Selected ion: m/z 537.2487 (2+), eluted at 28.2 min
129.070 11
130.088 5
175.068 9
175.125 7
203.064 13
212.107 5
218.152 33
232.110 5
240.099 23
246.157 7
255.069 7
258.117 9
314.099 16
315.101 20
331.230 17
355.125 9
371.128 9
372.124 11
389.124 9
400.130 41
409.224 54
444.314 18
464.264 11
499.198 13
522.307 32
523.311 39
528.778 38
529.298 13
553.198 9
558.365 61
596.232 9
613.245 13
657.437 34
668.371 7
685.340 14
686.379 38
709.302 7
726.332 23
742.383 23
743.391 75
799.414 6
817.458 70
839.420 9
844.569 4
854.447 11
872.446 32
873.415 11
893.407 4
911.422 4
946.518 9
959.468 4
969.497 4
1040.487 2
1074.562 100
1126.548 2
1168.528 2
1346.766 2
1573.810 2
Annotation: y2 +AR 246.157 | y3 +Y 409.224 | y4 +I 522.307 | y6 +GY 742.383 | b2 +DS 203.064 | b4 +EG 389.124 | b3-H2O 314.099 | a2 175.068
Assignment: DSEGYIYAR (firm)
Modified residues: none
Calculated mass: 1072.4825 Da
Bond coverage: 6 of 8
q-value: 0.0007
Neutral mass: 1072.483 Da

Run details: Digestion was done with trypsin.